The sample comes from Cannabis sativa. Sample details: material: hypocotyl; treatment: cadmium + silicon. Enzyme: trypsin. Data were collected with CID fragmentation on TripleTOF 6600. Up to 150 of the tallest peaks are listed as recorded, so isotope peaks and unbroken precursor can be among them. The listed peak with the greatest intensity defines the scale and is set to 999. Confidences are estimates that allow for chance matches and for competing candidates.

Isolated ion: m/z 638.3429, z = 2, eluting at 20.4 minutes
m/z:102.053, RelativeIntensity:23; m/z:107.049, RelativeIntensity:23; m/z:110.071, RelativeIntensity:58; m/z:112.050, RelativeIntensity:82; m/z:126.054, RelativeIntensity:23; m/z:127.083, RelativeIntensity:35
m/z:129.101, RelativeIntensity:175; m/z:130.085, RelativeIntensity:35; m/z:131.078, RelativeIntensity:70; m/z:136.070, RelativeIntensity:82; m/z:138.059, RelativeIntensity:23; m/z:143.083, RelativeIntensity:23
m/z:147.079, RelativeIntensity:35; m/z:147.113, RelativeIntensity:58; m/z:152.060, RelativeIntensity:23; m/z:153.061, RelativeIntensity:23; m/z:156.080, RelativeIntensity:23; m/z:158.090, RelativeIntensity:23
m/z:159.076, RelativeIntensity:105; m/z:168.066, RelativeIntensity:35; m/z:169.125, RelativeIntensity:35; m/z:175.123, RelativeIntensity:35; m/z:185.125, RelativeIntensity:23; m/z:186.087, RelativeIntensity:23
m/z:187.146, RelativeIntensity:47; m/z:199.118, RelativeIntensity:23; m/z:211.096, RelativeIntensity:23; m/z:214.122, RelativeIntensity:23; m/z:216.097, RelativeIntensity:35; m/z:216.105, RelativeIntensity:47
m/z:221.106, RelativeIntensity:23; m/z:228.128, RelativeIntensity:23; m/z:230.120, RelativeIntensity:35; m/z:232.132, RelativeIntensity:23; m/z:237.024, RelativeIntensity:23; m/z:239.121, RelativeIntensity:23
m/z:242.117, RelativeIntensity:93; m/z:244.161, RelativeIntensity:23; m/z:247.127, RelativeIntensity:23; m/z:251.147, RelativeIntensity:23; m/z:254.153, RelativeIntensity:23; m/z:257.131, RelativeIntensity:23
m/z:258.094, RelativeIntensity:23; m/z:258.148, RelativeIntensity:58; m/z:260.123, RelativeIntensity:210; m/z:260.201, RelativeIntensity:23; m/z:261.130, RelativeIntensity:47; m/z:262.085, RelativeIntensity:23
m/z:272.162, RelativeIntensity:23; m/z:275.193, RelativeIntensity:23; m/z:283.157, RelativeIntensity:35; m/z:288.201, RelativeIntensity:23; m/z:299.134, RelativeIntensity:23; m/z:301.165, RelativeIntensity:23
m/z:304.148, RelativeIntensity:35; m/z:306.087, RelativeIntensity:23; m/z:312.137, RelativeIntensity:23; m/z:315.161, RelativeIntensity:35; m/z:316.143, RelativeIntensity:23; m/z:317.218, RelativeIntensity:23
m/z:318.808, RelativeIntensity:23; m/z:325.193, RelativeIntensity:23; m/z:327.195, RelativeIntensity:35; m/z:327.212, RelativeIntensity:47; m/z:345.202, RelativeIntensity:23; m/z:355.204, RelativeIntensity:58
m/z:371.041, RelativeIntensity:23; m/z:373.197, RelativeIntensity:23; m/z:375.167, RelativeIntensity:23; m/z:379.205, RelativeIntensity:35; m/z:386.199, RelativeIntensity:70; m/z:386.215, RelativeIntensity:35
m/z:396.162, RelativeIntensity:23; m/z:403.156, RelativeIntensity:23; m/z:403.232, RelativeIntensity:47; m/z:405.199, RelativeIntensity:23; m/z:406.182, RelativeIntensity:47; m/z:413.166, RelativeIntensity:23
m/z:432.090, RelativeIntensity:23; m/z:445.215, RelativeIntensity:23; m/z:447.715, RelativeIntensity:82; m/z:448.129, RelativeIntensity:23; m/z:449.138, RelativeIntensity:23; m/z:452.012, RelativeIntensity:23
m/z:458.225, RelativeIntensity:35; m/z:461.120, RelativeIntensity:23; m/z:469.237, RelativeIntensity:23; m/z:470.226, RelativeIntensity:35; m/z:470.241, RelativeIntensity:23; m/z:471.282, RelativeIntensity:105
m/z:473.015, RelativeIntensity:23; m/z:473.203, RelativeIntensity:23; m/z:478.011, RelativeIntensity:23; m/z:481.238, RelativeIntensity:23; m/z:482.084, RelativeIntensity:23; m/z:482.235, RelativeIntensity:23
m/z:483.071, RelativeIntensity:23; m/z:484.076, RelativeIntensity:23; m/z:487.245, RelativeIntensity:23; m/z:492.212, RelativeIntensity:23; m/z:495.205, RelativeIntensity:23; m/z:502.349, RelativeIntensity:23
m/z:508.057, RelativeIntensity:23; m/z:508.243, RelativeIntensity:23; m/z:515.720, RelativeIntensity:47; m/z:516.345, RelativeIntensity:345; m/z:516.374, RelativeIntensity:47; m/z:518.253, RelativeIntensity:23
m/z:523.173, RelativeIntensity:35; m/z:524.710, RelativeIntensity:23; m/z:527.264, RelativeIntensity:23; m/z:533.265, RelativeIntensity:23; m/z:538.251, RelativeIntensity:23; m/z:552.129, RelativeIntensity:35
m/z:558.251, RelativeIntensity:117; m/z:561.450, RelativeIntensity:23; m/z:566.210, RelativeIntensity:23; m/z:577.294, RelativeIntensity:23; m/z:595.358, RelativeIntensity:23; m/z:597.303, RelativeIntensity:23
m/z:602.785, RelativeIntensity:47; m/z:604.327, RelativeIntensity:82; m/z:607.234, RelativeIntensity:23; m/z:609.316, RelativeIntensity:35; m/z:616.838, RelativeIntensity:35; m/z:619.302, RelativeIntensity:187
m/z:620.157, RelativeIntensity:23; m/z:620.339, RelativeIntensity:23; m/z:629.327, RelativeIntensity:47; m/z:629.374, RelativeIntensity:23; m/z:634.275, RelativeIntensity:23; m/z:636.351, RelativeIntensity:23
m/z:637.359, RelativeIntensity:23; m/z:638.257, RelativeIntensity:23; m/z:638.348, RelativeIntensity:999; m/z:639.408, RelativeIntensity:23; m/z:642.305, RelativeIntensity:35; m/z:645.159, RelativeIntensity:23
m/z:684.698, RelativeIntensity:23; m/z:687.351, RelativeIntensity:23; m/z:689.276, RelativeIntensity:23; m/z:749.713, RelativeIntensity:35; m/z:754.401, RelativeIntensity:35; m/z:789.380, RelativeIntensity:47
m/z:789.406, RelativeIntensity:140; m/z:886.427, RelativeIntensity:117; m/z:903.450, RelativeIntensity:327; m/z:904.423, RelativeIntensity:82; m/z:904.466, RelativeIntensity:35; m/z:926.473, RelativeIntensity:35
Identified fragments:
y8 903.450
b3 260.123
y5 619.302
y1-H2O 129.101
y7 789.406
y8-NH3 886.427
b2 159.076
b3-H2O 242.117
y3-NH3 386.199
y1 147.113
y2-NH3 258.148
y3 403.232
p-H2O++ 629.327
y1-NH3 130.085
internal-LTDQ 458.225
b5-NH3 470.226
a3 232.132
internal-GTL 272.162
b5-H2O 469.237
b5 487.245
y4 518.253
First choice: TGTLNGLTDQQK
Match confidence: 90%
Elemental formula: C52H90N16O21 | Monoisotopic mass: 1274.6466 Da | Error: +19.3 ppm | Matched intensity: 26% | Backbone bonds with an ion: 8 of 11 | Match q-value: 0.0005 | Observed mass: 1274.671 Da | Residues whose order the peaks leave open: T1-G2, G6-L7